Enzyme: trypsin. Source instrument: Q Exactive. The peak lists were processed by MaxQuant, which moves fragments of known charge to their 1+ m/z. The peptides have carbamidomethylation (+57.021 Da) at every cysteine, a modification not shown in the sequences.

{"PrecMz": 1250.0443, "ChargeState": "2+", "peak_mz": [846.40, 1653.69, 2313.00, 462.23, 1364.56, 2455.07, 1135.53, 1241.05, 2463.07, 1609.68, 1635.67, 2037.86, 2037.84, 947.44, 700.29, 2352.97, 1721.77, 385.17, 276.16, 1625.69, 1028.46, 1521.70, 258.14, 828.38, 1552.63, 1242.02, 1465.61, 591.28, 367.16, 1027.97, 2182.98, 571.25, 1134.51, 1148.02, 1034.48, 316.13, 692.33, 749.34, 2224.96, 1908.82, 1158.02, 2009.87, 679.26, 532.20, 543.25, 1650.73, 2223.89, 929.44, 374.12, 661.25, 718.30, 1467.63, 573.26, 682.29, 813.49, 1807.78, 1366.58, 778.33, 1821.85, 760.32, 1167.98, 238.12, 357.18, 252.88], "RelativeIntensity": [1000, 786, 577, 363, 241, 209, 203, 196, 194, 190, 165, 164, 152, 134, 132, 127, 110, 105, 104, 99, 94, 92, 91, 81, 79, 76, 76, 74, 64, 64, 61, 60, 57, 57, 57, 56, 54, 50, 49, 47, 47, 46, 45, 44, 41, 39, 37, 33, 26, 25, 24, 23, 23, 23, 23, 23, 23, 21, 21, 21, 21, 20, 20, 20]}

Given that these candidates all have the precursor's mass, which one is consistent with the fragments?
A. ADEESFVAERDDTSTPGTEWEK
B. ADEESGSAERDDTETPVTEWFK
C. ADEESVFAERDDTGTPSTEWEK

The answer is ADEESFVAERDDTSTPGTEWEK, option A.

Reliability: 99%
Explained peaks: 276.16: y(2) +EK | 462.23: y(3) +W | 591.28: y(4) +E | 692.33: y(5) +T | 749.34: y(6) +G | 846.40: y(7) +P | 947.44: y(8) +T | 1034.48: y(9) +S | 1135.53: y(10) +T | 1521.70: y(13) +RDD | 1650.73: y(14) +E | 1721.77: y(15) +A | 1027.97: y(18)++ +SFV | 2313.00: y(20) +EE | 532.20: b(5) | 679.26: b(6) +F | 778.33: b(7) +V | 1134.51: b(10) +AER | 1364.56: b(12) +DD | 1465.61: b(13) +T | 1552.63: b(14) +S | 1653.69: b(15) +T | 1807.78: b(17) +PG | 1908.82: b(18) +T | 2037.86: b(19) +E | 2352.97: b(21) +WE | 258.14: y(2)-H2O | 573.26: y(4)-H2O | 828.38: y(7)-H2O | 929.44: y(8)-H2O | 1148.02: y(20)-H2O++ | 661.25: b(6)-H2O | 760.32: b(7)-H2O | 1635.67: b(15)-H2O | 1167.98: b(21)-H2O++ | 1625.69: a(15) | 2009.87: a(19) | 1241.05: precursor-H2O++ | 316.13: int(EW) | 357.18: int(TPGT) | 374.12: int(DEE) | 385.17: int(PGTE) | 571.25: int(PGTEW) | 700.29: int(PGTEWE)